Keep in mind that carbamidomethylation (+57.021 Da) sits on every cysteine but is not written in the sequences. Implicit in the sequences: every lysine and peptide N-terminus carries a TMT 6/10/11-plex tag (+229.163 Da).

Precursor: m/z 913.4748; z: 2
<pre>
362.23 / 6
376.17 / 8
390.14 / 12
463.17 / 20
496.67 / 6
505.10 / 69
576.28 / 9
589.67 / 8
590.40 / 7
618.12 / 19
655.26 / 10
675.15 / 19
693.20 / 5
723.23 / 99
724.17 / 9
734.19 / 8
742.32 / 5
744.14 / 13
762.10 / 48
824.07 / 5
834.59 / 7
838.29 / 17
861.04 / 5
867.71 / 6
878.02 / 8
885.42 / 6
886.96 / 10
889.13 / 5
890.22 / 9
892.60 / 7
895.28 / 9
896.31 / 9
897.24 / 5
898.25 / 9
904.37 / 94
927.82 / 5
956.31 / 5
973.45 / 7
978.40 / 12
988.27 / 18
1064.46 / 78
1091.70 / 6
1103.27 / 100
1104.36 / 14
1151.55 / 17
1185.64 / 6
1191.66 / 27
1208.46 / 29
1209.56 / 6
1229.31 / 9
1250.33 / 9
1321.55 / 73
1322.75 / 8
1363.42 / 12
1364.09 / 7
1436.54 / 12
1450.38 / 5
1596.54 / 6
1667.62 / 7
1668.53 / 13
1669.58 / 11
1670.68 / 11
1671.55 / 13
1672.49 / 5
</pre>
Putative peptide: CDLGSPEDFLSK (confidence 0.99)
Chemical formula: C74[13C]8H130N16[15N]2O26S
Precursor mass error: +0.9 ppm
Matched intensity: 73%
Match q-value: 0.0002
Protein: ATP-dependent RNA helicase DHX29 (Dhx29, Q6PGC1)
Precursor neutral mass: 1824.935 Da
Order not fixed by the main ion series: P6-E7
Fragment matches:
<pre>
362.23 / 6 ?
376.17 / 8 y1
390.14 / 12 b1
463.17 / 20 y2
496.67 / 6 ?
505.10 / 69 b2
576.28 / 9 y3 or y8 2+
589.67 / 8 ?
590.40 / 7 ?
618.12 / 19 b3
655.26 / 10 ?
675.15 / 19 b4
693.20 / 5 ?
723.23 / 99 y4
724.17 / 9 y4 isotope
734.19 / 8 a5
742.32 / 5 ?
744.14 / 13 b5-H2O
762.10 / 48 b5
824.07 / 5 ?
834.59 / 7 ?
838.29 / 17 y5
861.04 / 5 ?
867.71 / 6 ?
878.02 / 8 ?
885.42 / 6 ?
886.96 / 10 ?
889.13 / 5 ?
890.22 / 9 ?
892.60 / 7 ?
895.28 / 9 ?
896.31 / 9 ?
897.24 / 5 ?
898.25 / 9 ?
904.37 / 94 p-H2O 2+
927.82 / 5 ?
956.31 / 5 ?
973.45 / 7 ?
978.40 / 12 ?
988.27 / 18 b7
1064.46 / 78 y7
1091.70 / 6 ?
1103.27 / 100 b8
1104.36 / 14 b8 isotope
1151.55 / 17 y8
1185.64 / 6 ?
1191.66 / 27 ?
1208.46 / 29 y9
1209.56 / 6 y9 isotope
1229.31 / 9 ?
1250.33 / 9 b9
1321.55 / 73 y10
1322.75 / 8 ?
1363.42 / 12 b10
1364.09 / 7 ?
1436.54 / 12 y11
1450.38 / 5 b11
1596.54 / 6 ?
1667.62 / 7 ?
1668.53 / 13 ?
1669.58 / 11 ?
1670.68 / 11 ?
1671.55 / 13 ?
1672.49 / 5 ?
</pre>

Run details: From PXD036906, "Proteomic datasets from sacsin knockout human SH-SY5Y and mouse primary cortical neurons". The origin of the sample is Mus musculus. Proteolytic enzyme: trypsin. Peptides were fragmented with CID. Fragment m/z values are accurate only to about 0.5.